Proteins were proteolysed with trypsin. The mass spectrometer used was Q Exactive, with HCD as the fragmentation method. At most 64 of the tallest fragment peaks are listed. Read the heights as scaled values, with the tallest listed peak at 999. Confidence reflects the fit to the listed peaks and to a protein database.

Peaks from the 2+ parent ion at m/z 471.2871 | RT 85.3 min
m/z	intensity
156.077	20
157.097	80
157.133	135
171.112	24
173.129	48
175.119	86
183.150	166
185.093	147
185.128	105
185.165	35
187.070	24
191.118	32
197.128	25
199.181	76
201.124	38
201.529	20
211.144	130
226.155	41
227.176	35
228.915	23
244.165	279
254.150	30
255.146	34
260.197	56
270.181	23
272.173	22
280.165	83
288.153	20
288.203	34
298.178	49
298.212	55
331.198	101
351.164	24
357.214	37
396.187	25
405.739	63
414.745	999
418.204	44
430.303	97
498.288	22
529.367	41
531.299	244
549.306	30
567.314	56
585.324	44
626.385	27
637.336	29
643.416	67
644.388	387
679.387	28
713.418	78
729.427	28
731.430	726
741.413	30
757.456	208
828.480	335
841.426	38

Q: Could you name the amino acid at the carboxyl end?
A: Lysine (K).

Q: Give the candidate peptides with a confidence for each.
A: LPSLSLSPK - confident, 99%

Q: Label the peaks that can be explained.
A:
ion	m/z
internal-PS-CO	157.097
internal-SL-CO	173.129
a2	183.150
internal-PS	185.093
internal-SL	201.124
b2	211.144
y2-H2O	226.155
y2	244.165
a3	270.181
b3-H2O	280.165
internal-SLS	288.153
b3	298.178
y3	331.198
y7-H2O++	357.214
y8-H2O++	405.739
y8++	414.745
b5	498.288
internal-PSLSLS	585.324
y6-H2O	626.385
y7-H2O	713.418
y7	731.430
y8	828.480